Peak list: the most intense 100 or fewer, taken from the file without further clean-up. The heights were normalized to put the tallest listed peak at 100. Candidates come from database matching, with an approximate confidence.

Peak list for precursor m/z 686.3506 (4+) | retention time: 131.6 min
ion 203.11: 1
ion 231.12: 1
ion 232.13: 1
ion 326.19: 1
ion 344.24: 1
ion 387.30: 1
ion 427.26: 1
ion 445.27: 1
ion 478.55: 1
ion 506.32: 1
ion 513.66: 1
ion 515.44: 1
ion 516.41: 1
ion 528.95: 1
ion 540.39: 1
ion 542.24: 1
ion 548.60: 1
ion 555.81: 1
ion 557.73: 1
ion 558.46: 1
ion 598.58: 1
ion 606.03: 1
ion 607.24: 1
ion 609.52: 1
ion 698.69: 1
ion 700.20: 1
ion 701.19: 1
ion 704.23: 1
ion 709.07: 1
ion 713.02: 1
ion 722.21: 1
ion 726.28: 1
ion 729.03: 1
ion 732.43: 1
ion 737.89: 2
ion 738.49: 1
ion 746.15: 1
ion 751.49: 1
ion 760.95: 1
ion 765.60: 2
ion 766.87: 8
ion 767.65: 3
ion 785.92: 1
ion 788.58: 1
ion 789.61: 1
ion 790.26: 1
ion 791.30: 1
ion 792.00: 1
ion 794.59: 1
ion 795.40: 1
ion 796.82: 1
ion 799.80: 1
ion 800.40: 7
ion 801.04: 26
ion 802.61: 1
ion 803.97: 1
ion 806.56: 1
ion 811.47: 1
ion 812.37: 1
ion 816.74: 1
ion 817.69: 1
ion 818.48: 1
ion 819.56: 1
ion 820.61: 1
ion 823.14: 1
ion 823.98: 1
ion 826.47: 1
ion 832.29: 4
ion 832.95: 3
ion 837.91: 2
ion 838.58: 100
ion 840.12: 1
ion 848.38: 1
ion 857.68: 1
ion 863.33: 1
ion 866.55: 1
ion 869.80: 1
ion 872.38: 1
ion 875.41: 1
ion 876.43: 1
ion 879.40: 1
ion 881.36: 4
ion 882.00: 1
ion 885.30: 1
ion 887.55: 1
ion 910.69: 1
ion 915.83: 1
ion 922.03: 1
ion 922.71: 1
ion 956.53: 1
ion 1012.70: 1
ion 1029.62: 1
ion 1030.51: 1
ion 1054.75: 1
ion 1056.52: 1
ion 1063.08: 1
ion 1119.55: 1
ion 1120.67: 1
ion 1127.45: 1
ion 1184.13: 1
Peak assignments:
765.60  y12^2
766.87  y19^3
800.40  y6-H2O
801.04  y13^2
832.29  y21-H2O^3
838.58  y21^3
881.36  y22^3
Likeliest peptide: TELTSIVRELASWTVTHFEHEEK
Reliability: good
Mods: none
Calculated mass: 2741.3661 Da
Intensity explained: 78%
Cleavages seen: 5 of 22
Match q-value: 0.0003
Source protein: Hemerythrin-like domain-containing protein (Bd3532, Q6MHK9)
Stretches of unproven order: L3-T4, S5-L10, S12-K23

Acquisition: Protease: trypsin. The peptide ions were fragmented by CID. Fragments were measured at unit resolution, so match them within 0.5 m/z.